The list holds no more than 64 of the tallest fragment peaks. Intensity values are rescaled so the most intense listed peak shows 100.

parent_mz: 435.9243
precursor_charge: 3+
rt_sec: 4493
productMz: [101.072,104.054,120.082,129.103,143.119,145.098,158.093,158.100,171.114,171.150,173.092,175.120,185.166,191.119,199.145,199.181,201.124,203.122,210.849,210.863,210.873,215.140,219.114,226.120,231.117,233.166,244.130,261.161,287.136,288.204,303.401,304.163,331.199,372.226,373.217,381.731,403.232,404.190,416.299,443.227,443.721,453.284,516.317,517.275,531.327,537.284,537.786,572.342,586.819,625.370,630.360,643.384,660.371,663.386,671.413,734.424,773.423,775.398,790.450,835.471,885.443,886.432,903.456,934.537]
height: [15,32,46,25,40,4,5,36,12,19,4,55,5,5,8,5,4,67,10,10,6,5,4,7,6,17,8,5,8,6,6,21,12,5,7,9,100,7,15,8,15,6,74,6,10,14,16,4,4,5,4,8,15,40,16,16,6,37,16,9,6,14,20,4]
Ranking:
- KDKVTAFIVER | 0.99
Chemical formula: C59H100N16O17
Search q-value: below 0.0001
Ions assigned:
- y1+, 175.120
- y2+, 304.163
- y3+, 403.232
- y4+, 516.317
- y5+, 663.386
- y6+, 734.424
- y7+, 835.471
- y8+, 934.537
- b2+, 244.130
- b3+, 372.226
- b5+, 572.342
- b6+, 643.384
- b7+, 790.450
- y1-NH3+, 158.093
- y2-NH3+, 287.136
- b2-H2O+, 226.120
- b4-H2O+, 453.284
- b6-H2O+, 625.370
- b7-NH3+, 773.423
- internal TA-CO, 145.098
- internal TA, 173.092
- internal AF-CO, 191.119
- internal VT, 201.124
- internal AF, 219.114
- internal FI-CO, 233.166
- internal FI, 261.161
- F immonium, 120.082
Probable co-eluting peptide: MVGLQDEDKIR [z=3] - b2+ 231.117, y2+ 288.204, y3+ 416.299, y4+ 531.327, y5+ 660.371, y6+ 775.398, y7+ 903.456

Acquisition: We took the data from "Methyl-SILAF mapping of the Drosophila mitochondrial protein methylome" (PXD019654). The sample was sourced from Drosophila melanogaster. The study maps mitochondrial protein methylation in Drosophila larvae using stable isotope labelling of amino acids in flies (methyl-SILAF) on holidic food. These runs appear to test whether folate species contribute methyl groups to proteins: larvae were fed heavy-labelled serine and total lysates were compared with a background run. Peptides were produced with trypsin as the protease. For these spectra the fragmentation method was HCD.